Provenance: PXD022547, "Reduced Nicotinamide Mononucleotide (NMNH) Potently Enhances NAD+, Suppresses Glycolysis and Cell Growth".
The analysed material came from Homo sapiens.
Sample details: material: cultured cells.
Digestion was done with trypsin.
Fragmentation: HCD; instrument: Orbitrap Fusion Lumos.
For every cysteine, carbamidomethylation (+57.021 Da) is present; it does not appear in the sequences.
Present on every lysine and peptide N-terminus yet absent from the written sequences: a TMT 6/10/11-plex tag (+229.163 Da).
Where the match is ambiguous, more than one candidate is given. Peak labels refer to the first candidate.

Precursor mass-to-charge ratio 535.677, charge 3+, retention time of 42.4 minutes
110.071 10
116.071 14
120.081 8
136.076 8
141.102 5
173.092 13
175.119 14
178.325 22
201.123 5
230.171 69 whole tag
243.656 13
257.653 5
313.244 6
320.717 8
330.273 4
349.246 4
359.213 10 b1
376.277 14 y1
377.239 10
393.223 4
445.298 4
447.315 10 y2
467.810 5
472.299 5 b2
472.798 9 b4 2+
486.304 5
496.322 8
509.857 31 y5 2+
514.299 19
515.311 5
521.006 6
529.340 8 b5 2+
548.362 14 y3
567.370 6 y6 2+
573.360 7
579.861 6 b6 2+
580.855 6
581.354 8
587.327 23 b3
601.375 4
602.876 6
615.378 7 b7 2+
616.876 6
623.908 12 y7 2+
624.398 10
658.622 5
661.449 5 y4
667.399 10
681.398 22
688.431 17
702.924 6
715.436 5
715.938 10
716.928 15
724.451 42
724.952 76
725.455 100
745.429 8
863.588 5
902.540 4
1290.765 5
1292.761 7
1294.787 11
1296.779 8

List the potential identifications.
ELDKITAK, almost certain

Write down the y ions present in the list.
y1, y2, y3, y4, y5, y6 and y7.